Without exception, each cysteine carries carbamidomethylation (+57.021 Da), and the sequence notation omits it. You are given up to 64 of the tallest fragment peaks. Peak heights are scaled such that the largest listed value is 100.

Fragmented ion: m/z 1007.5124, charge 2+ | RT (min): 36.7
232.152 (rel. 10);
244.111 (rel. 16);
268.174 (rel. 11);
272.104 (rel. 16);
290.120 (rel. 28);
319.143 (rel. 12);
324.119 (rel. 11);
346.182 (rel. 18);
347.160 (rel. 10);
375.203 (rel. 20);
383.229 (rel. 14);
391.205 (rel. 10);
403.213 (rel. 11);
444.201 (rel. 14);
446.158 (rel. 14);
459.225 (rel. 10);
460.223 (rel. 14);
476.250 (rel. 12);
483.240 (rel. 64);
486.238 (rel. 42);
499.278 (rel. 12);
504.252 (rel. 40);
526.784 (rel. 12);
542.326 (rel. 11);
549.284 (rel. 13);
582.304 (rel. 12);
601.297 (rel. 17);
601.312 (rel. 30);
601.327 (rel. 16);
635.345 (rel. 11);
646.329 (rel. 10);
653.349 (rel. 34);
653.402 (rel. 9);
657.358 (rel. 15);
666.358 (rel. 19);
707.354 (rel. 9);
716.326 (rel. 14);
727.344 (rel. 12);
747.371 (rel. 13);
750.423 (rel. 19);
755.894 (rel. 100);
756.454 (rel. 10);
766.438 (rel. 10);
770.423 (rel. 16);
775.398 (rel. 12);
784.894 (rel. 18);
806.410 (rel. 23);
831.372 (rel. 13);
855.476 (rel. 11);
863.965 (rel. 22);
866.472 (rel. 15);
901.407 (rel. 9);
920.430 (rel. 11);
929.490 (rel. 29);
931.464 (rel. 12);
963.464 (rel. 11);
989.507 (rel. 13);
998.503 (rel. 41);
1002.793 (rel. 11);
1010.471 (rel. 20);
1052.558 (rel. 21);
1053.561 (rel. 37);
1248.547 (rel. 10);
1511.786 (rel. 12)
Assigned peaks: 346.182: y3, 483.240: y4, 582.304: y5, 653.349: y6, 766.438: y7, 1052.558: y10, 526.784: y10++, 707.354: y13++, 755.894: y14++, 806.410: y15++, 290.120: b3, 504.252: b5, 601.297: b6, 716.326: b7, 747.371: y14-NH3++, 963.464: y18-NH3++, 272.104: b3-H2O, 486.238: b5-H2O, 476.250: a5, 998.503: p-H2O++, 459.225: internal PDFV
Leading candidate: ASMITPDFVGQTIAVHNGR, probability 99%
Calculated mass: 2013.0102 Da
Intensity explained: 47%
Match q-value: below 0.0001
Measured neutral mass: 2013.010 Da

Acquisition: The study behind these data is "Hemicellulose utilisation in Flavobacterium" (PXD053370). Species sampled: Flavobacterium sp. F52. Protease: trypsin. Mass spectrometer used: Orbitrap Fusion.